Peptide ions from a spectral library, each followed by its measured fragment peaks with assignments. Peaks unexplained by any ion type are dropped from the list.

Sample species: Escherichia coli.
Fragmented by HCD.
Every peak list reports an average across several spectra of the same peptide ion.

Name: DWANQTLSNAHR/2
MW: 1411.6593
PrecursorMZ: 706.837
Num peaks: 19
159.092 160 imm W
175.119 657 y1
209.104 159 int. AH
243.109 100 int. NQ
274.118 999 a2
284.103 288 b2-H2O
302.113 973 b2
312.178 221 y2
373.150 190 b3
383.216 159 y3
584.291 628 y5
697.377 591 y6
798.422 798 y7
909.460 172 y8-NH3
926.476 373 y8
1023.500 187 y9-NH3
1040.527 564 y9
1094.543 208 y10-NH3
1111.568 427 y10
Reliability: 0.99

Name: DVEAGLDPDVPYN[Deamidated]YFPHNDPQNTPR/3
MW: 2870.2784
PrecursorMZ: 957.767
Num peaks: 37
201.087 54 int. EA
215.103 369 b2
242.150 46 int. AGL
258.108 67 int. EAG
272.172 94 y2
286.139 121 int. GLD
300.156 29 int. VEA
328.114 157 int. DPD
344.145 325 b3
415.182 113 b4
427.181 100 int. DPDV
444.208 55 a5
472.204 224 b5
557.294 60 a6
585.288 92 b6
588.283 179 y10(2+)
712.373 999 y6
800.859 135 y13(2+)
827.398 88 y7
882.391 48 y14(2+)
921.917 58 y15-H2O(2+)
922.417 91 y15-NH3(2+)
930.923 796 y15(2+)
941.441 106 y8
971.946 36 y16-NH3(2+)
980.455 220 y16(2+)
1077.488 51 y18-H2O(2+)
1077.987 79 y18-NH3(2+)
1078.501 125 y9
1086.498 563 y18(2+)
1144.008 112 y19(2+)
1158.535 44 y10-NH3
1175.556 610 y10
1229.062 56 y21(2+)
1322.625 196 y11
1485.695 280 y12
1860.841 241 y15
Reliability: 0.99

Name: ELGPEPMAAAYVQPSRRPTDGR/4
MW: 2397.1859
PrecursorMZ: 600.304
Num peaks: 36
175.119 85 y1
199.107 108 int. PT
201.106 78 int. PM-CO
215.138 340 a2
225.122 111 b2-H2O
228.135 71 int. VQ
229.101 54 int. PM
232.140 210 y2
243.132 75 b2
284.120 145 int. GPE
300.160 61 b3
469.246 56 int. QPSR
521.273 36 y9(2+)
525.279 98 y14(3+)
548.955 120 y15(3+)
592.636 100 y16(3+)
624.986 999 y17(3+)
667.997 41 y18(3+)
700.349 56 y19(3+)
700.692 35 y19(3+)+i
707.364 46 y12-H2O(2+)
707.861 49 y12-NH3(2+)
719.357 119 y20(3+)
743.383 44 y13-NH3(2+)
751.898 36 y13(2+)
752.401 39 y13(2+)+i
778.411 32 y14-H2O(2+)
778.901 50 y14-NH3(2+)
787.410 162 y14(2+)
813.923 54 y15-H2O(2+)
814.421 109 y15-NH3(2+)
822.925 137 y15(2+)
888.446 67 y16(2+)
927.966 66 y17-H2O(2+)
928.467 136 y17-NH3(2+)
936.974 135 y17(2+)
Reliability: 0.99